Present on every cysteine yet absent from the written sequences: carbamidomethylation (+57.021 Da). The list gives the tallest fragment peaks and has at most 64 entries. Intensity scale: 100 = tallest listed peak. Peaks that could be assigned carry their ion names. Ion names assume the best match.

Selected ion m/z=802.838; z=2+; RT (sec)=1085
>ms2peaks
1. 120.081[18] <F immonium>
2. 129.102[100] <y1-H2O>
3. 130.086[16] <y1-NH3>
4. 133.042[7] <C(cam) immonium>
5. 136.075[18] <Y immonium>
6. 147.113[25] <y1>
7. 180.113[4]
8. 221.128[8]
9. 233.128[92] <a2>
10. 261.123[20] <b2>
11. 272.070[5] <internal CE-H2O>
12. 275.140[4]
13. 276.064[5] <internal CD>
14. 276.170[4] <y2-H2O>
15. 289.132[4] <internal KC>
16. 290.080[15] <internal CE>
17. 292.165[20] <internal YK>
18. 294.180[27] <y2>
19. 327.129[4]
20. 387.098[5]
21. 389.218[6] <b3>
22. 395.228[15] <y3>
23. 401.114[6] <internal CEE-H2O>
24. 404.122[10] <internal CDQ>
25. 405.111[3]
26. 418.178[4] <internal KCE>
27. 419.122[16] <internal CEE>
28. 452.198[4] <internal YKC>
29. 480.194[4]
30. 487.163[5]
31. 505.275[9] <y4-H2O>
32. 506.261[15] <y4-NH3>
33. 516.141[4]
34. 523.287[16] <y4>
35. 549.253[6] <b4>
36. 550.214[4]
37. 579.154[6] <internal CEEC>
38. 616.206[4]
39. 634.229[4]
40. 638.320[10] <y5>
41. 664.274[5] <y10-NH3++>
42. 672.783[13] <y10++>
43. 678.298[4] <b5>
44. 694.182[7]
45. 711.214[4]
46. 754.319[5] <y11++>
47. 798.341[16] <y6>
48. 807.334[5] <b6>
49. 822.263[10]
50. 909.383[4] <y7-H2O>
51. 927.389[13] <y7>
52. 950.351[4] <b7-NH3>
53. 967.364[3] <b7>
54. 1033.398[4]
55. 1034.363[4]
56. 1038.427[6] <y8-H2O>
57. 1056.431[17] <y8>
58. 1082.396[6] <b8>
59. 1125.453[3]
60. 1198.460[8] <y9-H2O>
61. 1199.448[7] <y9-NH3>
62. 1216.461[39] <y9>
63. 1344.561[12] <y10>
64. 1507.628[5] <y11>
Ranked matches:
* PYKCEECDQTFK (confident, 99%)
PTMs: only the fixed ones | Theoretical neutral mass: 1603.6647 Da | Bonds covered: 11 of 11 | Precursor neutral mass: 1603.661 Da | Residues the ladder does not order: none

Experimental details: Sample conditions: run type: standard. Method used for fragmentation: HCD. The sample consists of synthetic peptides.